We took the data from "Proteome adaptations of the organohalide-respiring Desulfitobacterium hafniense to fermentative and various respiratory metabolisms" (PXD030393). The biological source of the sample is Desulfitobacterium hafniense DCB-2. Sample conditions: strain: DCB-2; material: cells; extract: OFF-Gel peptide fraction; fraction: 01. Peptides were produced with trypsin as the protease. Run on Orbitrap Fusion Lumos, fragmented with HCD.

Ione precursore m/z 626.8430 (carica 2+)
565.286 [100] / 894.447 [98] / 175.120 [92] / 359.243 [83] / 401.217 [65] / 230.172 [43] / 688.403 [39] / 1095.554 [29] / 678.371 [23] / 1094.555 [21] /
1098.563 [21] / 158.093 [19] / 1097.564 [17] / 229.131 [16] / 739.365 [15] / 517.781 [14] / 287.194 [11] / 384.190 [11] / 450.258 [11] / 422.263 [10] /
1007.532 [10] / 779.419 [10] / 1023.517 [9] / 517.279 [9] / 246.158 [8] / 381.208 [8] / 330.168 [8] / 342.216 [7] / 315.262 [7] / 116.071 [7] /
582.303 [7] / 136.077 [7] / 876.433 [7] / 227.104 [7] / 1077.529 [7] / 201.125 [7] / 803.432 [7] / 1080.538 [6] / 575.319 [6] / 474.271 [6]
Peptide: [TMT6plex]-GYDITDLAR
ID confidence: firm, 99%
PTMs: a TMT 6/10/11-plex tag on the N-terminus
Chemical formula: C52[13C]4H90N13[15N]O18
Theoretical neutral mass: 1251.6662 Da
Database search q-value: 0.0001
From protein: Citrate synthase (Dhaf_0903, B8FY79)
Position in protein: 80-88
Organism: Desulfitobacterium hafniense
Neutral mass: 1251.671 Da
Order taken from the database: none
Peaks accounted for: 565.286 b3; 894.447 b6; 175.120 y1; 359.243 y3; 230.172 intact tag; 688.403 y6; 678.371 b4; 158.093 y1-NH3; 229.131 y2-NH3; 287.194 b1; 450.258 b2; 422.263 a2; 1007.532 b7; 779.419 b5; 246.158 y2; 330.168 internal DIT; 342.216 y3-NH3; 136.077 imm. Y; 876.433 b6-H2O; 803.432 y7; 575.319 y5; 474.271 y4